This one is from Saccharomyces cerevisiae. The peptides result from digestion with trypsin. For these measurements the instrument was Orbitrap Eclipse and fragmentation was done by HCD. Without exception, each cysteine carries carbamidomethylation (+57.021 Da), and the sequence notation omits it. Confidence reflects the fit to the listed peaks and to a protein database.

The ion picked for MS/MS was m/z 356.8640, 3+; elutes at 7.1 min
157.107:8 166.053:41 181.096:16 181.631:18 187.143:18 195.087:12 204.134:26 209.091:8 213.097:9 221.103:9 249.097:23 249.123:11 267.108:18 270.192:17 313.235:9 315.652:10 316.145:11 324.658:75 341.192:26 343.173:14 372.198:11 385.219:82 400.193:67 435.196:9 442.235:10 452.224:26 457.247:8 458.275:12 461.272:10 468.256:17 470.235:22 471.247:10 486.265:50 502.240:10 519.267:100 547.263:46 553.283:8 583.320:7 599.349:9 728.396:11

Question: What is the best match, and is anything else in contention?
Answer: RLDTLEHGK
Confidence: 0.99
Competing matches: none

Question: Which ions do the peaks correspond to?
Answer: y2 +GK = 204.134, y3 +H = 341.192, y4 +E = 470.235, y5 +L = 583.320, b2 +RL = 270.192, b3 +D = 385.219, b4 +T = 486.265, b5 +L = 599.349, b6 +E = 728.396, y4-H2O = 452.224, b4-H2O = 468.256

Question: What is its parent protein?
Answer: Protein FMP16, mitochondrial (FMP16, Q12497), residues 54 to 62.

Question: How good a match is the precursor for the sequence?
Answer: Theory gives m/z 356.8647; the error is then -2.0 ppm.